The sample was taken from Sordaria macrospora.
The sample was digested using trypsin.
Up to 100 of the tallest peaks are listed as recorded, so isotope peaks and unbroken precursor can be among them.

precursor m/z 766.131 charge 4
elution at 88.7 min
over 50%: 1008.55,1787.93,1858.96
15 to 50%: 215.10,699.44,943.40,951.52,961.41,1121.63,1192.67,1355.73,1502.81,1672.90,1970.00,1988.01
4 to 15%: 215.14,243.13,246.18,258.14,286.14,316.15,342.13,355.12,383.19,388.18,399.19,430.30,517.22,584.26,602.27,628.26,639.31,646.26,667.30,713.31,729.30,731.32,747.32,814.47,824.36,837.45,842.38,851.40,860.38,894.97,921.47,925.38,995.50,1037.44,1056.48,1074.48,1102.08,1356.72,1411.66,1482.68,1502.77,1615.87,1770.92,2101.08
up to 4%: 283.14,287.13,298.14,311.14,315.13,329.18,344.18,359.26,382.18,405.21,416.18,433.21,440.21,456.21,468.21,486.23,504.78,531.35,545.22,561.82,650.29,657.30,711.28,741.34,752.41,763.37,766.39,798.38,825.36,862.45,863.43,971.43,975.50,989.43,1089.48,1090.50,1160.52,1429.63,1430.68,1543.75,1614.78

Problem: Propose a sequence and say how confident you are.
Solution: DVTTGQEETLEAN(+0.98)GLFYAIGHDPATALVK
Match confidence: 0.85
Other possibilities: anything else - 0.15

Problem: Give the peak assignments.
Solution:
  1858.96 y18+
  1787.93 y17+
  1008.55 y10+
  1988.01 y19+
  699.44 y7+
  1192.67 y12+
  1355.73 y13+
  1970.00 y19-H2O+
  215.10 b2+
  1121.63 y11+
  943.40 b9-H2O+
  1502.81 y14+
  1672.90 y16+
  961.41 b9+
  951.52 y9+
  2101.08 y20+
  814.47 y8+
  399.19 b4-H2O+
  860.38 b8+
  1615.87 y15+
  243.13 internal-LE
  246.18 y2+
  731.32 b7+
  316.15 b3+
  1074.48 b10+
  215.14 internal-TL
  602.27 b6+
  713.31 b7-H2O+
  286.14 internal-N(+0.98)GL
  388.18 internal-TTGQ
  1770.92 y17-NH3+
  921.47 y18-NH3++
  1056.48 b10-H2O+
  584.26 b6-H2O+
  430.30 y4+
  382.18 internal-FYA
  433.21 internal-N(+0.98)GLF
  405.21 internal-YAIG
  315.13 internal-GQE
  287.13 internal-TGQ
  416.18 internal-TGQE
  344.18 internal-ETL
  298.14 b3-H2O+
  359.26 y3+
  283.14 internal-FY-CO
  504.78 y10++
  456.21 b5-H2O+
  531.35 y5+
  863.43 y24+++
  311.14 internal-FY

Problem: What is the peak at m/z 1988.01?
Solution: Peak m/z 1988.01 -> y19+: the last 19 residues (EANGLFYAIGHDPATALVK), charge 1+.

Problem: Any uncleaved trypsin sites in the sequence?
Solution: No, none.

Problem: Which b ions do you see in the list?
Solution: b2, b3, b6, b7, b8, b9 and b10.